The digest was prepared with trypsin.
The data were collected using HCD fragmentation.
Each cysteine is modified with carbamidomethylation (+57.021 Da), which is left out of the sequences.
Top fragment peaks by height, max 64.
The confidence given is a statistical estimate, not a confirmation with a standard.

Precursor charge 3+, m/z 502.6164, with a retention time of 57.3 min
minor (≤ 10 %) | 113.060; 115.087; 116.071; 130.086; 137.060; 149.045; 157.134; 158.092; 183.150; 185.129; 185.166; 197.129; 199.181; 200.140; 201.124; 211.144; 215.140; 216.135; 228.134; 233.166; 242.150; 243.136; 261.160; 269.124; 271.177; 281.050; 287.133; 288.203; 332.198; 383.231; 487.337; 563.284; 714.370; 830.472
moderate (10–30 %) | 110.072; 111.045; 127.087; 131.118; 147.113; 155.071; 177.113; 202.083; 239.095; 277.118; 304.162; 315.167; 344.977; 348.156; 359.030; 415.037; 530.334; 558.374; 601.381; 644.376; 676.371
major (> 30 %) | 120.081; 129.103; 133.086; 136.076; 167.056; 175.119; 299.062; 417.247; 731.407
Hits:
1. SKFEALVSNLIER	0.99
Chemical formula: C67H112N18O21
Error: +1.6 ppm
Matched intensity: 30%
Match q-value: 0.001
Neutral mass: 1504.827 Da
Stretches of unproven order: S1-K2, F3-A5
Fragment ions:
175.119 y1
304.162 y2
417.247 y3
530.334 y4
644.376 y5
731.407 y6
830.472 y7
216.135 b2
563.284 b5
676.371 b6
158.092 y1-NH3
287.133 y2-NH3
315.167 internal SNL
348.156 internal FEA
120.081 Imm-F